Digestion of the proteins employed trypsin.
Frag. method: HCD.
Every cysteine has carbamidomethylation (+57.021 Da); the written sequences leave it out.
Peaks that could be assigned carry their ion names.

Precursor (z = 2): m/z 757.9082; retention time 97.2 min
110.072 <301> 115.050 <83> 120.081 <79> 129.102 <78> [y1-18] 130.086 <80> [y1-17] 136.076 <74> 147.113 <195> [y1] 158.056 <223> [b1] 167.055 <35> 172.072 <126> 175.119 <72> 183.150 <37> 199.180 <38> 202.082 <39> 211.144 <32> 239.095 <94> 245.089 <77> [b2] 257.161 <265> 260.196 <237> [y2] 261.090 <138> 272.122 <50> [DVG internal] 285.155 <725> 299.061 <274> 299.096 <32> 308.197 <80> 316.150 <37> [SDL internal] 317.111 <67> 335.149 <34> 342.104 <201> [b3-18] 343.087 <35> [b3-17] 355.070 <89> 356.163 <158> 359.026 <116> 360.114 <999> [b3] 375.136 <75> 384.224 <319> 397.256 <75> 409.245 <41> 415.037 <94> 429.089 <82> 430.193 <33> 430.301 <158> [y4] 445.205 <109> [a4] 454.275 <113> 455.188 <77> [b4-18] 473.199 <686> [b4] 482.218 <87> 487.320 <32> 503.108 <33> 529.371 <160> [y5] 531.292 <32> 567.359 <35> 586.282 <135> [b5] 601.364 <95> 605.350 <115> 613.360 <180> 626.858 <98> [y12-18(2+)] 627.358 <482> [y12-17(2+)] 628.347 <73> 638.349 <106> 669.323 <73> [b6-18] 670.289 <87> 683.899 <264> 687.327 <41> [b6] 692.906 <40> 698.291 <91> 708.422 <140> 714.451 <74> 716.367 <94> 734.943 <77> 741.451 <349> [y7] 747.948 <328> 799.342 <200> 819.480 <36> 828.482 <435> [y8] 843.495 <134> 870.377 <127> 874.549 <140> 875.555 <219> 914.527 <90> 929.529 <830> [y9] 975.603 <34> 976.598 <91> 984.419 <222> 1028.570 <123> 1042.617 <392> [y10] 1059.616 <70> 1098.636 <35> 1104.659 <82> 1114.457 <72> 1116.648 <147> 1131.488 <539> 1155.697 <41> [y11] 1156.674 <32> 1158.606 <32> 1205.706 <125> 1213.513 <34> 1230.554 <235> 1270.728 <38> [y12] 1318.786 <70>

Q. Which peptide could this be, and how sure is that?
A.
  (+43.01)-NSDLLTSPDVGLLK: 0.99

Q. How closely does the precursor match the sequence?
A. From the calculated m/z, 757.9067, an error of +2.0 ppm follows.